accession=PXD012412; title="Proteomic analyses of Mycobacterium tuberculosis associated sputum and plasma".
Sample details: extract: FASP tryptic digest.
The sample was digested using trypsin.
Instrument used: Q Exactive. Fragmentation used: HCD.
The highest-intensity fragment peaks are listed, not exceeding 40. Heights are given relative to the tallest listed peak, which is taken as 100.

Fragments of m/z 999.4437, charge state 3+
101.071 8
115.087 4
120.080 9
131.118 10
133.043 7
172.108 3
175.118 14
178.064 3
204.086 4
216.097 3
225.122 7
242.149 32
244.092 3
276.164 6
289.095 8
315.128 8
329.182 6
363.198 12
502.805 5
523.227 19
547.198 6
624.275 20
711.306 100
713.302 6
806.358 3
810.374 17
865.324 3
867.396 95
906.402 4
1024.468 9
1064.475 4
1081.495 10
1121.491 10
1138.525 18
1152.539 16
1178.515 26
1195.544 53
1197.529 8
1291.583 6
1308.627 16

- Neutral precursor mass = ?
  2995.309 Da; that is (m/z − 1.00728) times 3.

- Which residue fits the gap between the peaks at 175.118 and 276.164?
  Difference 101.046, in line with threonine (T) (residue mass 101.048).

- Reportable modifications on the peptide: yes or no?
  Yep: carbamidomethylation on C17, citrullination on R23 and carbamidomethylation on C28.

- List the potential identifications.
  LQSSSASYGGGFGGGSC[Carbamidomethyl]QLGGGR[Deamidated]GVSTC[Carbamidomethyl]STR [0.90]

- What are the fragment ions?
  175.118: y1, 276.164: y2, 363.198: y3, 523.227: y4, 624.275: y5, 711.306: y6, 810.374: y7, 867.396: y8, 1081.495: y10, 1138.525: y11, 1195.544: y12, 1308.627: y13, 242.149: b2, 329.182: b3, 1064.475: y10-NH3, 1121.491: y11-NH3, 1178.515: y12-NH3, 225.122: b2-NH3, 806.358: b8-H2O, 216.097: int QS, 289.095: int C[Carbamidomethyl]Q, 101.071: immonium Q, 120.080: immonium F, 133.043: immonium C(cam)

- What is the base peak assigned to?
  The identity of the m/z 711.306 peak is y6: the last 6 residues (STCSTR), charge 1+.

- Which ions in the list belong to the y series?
  y1, y2, y3, y4, y5, y6, y7, y8, y10, y11, y12 and y13.

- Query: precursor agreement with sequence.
  Error -1.9 ppm vs. calculated m/z 999.4456.